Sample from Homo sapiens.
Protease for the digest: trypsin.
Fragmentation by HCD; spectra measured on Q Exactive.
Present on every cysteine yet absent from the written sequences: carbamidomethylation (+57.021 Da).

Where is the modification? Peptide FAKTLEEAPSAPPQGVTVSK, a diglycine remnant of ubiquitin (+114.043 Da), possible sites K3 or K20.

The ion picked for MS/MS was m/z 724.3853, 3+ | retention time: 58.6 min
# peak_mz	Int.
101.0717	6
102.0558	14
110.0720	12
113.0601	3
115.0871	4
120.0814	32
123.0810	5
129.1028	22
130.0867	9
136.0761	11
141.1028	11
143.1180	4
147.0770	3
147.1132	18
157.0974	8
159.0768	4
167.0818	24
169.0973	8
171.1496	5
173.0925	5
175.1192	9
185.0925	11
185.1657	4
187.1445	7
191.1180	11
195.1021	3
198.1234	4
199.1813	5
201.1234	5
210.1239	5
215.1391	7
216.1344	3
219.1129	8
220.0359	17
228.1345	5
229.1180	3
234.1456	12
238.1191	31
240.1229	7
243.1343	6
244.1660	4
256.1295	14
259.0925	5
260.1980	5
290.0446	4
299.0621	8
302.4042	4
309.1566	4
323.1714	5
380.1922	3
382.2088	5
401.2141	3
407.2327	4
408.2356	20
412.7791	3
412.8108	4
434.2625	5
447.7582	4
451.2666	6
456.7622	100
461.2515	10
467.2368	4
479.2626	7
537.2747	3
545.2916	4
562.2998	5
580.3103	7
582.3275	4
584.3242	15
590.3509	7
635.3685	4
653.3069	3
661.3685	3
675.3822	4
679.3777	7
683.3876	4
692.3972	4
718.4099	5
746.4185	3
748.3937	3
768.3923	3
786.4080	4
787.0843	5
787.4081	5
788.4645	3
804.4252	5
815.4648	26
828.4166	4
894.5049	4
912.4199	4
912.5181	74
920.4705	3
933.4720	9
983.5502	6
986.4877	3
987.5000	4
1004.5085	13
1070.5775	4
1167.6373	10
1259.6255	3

K3 is the site: FAK[GG]TLEEAPSAPPQGVTVSK. The ions y9(2+) at 456.7622, y8 at 815.4648 and y9 at 912.5181 fit K3 and not K20.

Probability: 99%
Matched peaks: y1 = 147.1132, y2 = 234.1456, y4 = 434.2625, y6 = 590.3509, y7 = 718.4099, y8 = 815.4648, y8(2+) = 408.2356, y9 = 912.5181, y9(2+) = 456.7622, y10 = 983.5502, y11 = 1070.5775, y12 = 1167.6373, y12(2+) = 584.3242, b2 = 219.1129, b3 = 461.2515, b4 = 562.2998, b5 = 675.3822, b6 = 804.4252, b7 = 933.4720, b7(2+) = 467.2368, b8 = 1004.5085, b11 = 1259.6255, y1-H2O = 129.1028, y1-NH3 = 130.0867, y2-H2O = 216.1344, y9-H2O = 894.5049, y9-H2O(2+) = 447.7582, b6-H2O = 786.4080, b6-NH3 = 787.4081, b8-H2O = 986.4877, a2 = 191.1180, internal AP-CO = 141.1028, internal GV = 157.0974, internal SA = 159.0768, internal PS-H2O = 167.0818, internal AP = 169.0973, internal PS = 185.0925, internal TL-CO = 187.1445, internal VT = 201.1234, internal TL = 215.1391, internal APS-H2O = 238.1191, internal LE = 243.1343, internal APS = 256.1295, internal EE = 259.0925, internal PPQ = 323.1714, internal PPQG = 380.1922, internal PQGV = 382.2088, internal PPQGV = 479.2626, internal PPQGVT = 580.3103, internal PQGVTV = 582.3275, immonium Q = 101.0717, immonium E = 102.0558, immonium F = 120.0814